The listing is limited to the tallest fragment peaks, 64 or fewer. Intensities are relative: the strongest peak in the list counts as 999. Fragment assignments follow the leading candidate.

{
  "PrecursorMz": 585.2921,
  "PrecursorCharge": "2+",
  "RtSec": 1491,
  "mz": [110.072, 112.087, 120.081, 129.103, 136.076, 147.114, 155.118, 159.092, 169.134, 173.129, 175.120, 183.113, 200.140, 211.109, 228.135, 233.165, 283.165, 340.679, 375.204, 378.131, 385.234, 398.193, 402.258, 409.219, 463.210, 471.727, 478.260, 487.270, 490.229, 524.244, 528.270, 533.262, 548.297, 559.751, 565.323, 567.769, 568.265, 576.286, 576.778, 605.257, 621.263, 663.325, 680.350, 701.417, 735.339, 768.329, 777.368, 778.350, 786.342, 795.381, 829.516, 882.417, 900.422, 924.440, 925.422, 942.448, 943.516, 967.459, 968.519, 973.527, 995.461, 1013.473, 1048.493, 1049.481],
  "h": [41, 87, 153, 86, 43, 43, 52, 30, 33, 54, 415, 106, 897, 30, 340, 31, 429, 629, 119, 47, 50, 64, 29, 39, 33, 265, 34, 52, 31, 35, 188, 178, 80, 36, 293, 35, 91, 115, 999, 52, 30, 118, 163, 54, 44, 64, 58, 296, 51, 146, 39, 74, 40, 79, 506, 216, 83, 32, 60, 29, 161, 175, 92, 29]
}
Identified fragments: precursor-17^2+ at 576.778 | a2 at 200.140 | y5^2+ at 340.679 | y7-17 at 925.422 | y4^2+ at 283.165 | y1 at 175.120 | b2 at 228.135 | y6-17 at 778.350 | y4 at 565.323 | y7^2+ at 471.727 | y7 at 942.448 | y8^2+ at 528.270 | y5 at 680.350 | b8 at 995.461 | imm F at 120.081 | y6 at 795.381 | b3 at 375.204 | y5-17 at 663.325 | precursor-18^2+ at 576.286 | imm R-17 at 112.087 | y4-17 at 548.297 | y7-18 at 924.440 | b6 at 768.329 | y6^2+ at 398.193 | y6-18 at 777.368 | b5 at 605.257 | y3-17 at 385.234 | FDD internal at 378.131 | imm Y at 136.076 | y7-17^2+ at 463.210 | b4 at 490.229 | b2-17 at 211.109 | y3 at 402.258
Peptide: NLFDDYARR
Confidence in the match: almost certain
Elemental formula: C51H76N16O16
Calculated monoisotopic mass: 1168.5625 Da
Mass error: +6.1 ppm
Intensity explained: 80%
Backbone bonds with an ion: 7 of 8
Taxon: Nitratidesulfovibrio vulgaris
Residues the ladder does not order: A7-R8

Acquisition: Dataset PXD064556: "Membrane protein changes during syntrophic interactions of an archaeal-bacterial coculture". The study covers Nitratidesulfovibrio vulgaris str. Hildenborough and Methanococcus maripaludis S2. Sample conditions: material: whole cells; medium: CCMA medium, anaerobic, 37 °C; time: stationary phase. The digestion used trypsin. The fragmentation method was HCD, and the measurements were made on Orbitrap Exploris 480.